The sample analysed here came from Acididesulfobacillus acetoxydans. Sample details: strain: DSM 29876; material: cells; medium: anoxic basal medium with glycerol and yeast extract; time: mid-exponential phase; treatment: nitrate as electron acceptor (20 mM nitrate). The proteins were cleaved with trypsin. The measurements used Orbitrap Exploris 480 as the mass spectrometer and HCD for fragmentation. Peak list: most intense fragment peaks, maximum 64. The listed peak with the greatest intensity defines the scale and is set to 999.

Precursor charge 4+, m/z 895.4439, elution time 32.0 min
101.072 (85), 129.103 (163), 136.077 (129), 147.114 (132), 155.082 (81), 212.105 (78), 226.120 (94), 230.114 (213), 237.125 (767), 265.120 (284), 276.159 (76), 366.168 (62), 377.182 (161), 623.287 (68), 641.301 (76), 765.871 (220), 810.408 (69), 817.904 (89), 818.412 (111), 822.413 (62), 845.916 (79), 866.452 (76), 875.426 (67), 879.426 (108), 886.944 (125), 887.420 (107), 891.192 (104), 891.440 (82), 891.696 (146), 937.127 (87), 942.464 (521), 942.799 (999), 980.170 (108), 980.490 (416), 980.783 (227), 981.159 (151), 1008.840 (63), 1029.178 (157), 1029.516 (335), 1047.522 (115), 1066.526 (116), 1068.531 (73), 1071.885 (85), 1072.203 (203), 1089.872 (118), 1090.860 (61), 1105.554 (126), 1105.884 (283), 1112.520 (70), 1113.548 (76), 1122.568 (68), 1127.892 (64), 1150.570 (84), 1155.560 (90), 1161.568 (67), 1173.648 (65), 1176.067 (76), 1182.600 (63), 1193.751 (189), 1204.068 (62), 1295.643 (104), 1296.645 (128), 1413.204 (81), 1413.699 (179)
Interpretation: TYTQFIPYTDRLDYLSAPHNNMAYVQTVEK, probability 90%
Modifications: none; Monoisotopic mass: 3577.7188 Da; Explained intensity: 64%; Bond coverage: 12 of 29; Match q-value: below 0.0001; From protein: NADH-quinone oxidoreductase subunit D (nuoD, A0A8S0X0P8); Precursor neutral mass: 3577.746 Da; Order not fixed by the main ion series: T1-Y2, P7-A17, P18-H19, M22-A23, Y24-V28
Annotated peaks: 942.799 (y24(3+) M+1), 237.125 (a2), 942.464 (y24(3+)), 980.490 (b16-H2O(2+)), 1029.516 (y26(3+) M+1), 265.120 (b2), 1105.884 (y28(3+) M+1), 765.871 (y13(2+)), 1413.699 (y24(2+) M+1), 129.103 (y1-H2O), 377.182 (TQF internal), 1029.178 (y26(3+)), 891.696 (precursor-NH3(4+) M+2), 147.114 (y1), 136.077 (Imm-Y), 1296.645 (y11), 1105.554 (y28(3+)), 980.170 (y25(3+)), 891.192 (precursor-NH3(4+)), 1071.885 (y27(3+)), 101.072 (Imm-Q), 891.440 (precursor-NH3(4+) M+1), 1413.204 (y24(2+)), 276.159 (y2), 641.301 (b5), 866.452 (y7), 1068.531 (y9), 623.287 (b5-H2O), 1182.600 (y10), 366.168 (b3)